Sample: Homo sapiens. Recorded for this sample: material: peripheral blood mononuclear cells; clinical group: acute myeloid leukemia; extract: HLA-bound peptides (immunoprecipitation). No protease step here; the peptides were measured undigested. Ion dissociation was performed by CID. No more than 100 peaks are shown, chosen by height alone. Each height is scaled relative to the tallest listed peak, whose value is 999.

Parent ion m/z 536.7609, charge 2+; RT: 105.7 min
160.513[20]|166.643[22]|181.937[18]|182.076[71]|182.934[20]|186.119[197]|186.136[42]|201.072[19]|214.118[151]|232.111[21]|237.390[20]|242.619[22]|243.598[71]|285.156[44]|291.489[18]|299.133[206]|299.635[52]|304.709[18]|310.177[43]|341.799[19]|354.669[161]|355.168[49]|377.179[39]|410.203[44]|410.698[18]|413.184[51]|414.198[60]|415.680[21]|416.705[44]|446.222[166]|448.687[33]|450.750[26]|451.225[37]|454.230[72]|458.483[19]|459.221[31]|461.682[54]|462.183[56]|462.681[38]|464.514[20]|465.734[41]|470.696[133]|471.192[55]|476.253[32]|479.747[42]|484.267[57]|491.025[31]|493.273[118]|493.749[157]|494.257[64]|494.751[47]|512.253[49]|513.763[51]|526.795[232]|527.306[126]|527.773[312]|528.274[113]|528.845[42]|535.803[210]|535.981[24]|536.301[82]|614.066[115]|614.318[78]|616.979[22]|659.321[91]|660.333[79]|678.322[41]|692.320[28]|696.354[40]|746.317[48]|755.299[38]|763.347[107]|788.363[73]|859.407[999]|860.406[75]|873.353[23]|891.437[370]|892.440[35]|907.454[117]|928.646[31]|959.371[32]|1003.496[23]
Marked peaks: y2 at 310.177 | y3 at 413.184 | y4 at 512.253 | y5 at 659.321 | y6 at 788.363 | y7 at 859.407 | b2 at 214.118 | b3 at 285.156 | b4 at 414.198 | b6 at 660.333 | b7 at 763.347 | b8 at 891.437 | b8(2+) at 446.222 | b7-NH3 at 746.317 | int. CK at 232.111 | y7 iso1 at 860.406 | b8 iso1 at 892.440
Peptide call: NVAEFVCKY
Chance of being right: 99%
Modified residues: none; Chemical formula: C49H73N11O14S; Error: +1.2 ppm; Intensity explained: 37%; Backbone bonds with an ion: 7 of 8; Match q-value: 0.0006; Order not fixed by the main ion series: N1-V2